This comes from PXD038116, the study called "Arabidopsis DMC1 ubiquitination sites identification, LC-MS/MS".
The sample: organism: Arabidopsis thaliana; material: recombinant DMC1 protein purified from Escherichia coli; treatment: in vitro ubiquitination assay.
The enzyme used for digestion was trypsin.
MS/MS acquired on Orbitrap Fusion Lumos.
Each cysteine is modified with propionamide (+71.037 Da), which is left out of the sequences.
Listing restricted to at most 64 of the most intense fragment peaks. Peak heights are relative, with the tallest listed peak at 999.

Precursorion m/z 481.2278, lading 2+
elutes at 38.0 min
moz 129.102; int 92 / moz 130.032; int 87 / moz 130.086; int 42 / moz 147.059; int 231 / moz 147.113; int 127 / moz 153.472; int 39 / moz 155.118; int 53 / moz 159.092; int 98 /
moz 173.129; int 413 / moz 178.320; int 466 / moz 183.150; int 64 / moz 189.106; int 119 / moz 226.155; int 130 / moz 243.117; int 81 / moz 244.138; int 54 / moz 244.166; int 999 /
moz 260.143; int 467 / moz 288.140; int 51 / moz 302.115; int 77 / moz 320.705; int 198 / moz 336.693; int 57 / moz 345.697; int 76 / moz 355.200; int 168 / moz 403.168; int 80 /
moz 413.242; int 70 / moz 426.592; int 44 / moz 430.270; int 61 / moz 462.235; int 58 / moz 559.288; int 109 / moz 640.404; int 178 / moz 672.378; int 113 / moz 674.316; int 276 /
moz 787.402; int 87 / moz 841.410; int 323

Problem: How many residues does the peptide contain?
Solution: Residues: 7.

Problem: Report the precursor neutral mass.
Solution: The neutral mass is 960.441 Da, from (m/z − 1.00728) × 2.

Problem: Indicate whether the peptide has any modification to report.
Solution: No modification to report.

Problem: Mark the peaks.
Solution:
y1-H2O+: 129.10
y1-NH3+: 130.09
a1+: 147.06
y1+: 147.11
imm W: 159.09
y2-H2O+: 226.16
y2+: 244.17
a2+: 260.14
b2+: 288.14
DW internal: 302.12
y3-H2O+: 355.20
b3+: 403.17
y4+: 559.29
y5+: 674.32
y6+: 787.40

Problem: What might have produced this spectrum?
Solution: CLDWEPK 0.99

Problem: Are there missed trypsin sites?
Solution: The peptide contains none.

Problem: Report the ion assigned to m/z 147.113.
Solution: Assignment for m/z 147.113: y1+, i.e. the last residue (K), charge 1+.

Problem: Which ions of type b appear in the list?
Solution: b2 and b3.